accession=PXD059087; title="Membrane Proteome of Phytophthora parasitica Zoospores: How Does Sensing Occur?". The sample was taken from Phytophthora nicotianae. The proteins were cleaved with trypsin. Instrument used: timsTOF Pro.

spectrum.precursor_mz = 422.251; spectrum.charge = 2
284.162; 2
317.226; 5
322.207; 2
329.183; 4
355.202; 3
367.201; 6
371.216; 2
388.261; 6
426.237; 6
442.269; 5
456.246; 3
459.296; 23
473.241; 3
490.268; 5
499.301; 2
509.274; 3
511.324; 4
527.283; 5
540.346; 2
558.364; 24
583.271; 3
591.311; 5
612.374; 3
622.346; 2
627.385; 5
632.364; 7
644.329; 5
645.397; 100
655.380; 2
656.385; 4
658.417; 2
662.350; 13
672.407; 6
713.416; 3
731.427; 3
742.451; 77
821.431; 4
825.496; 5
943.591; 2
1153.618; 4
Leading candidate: TPSVAAIGK - high
Modified residues: none
Monoisotopic mass: 842.4862 Da
Intensity explained: 74%
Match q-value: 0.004
Measured neutral mass: 842.487 Da
Fragment annotation: 388.261 y4, 459.296 y5, 558.364 y6, 645.397 y7, 742.451 y8, 456.246 b5, 527.283 b6, 442.269 y5-NH3, 627.385 y7-H2O, 367.201 b4-H2O, 509.274 b6-H2O, 284.162 internal PSV, 329.183 internal SVAA, 355.202 internal PSVA, 426.237 internal PSVAA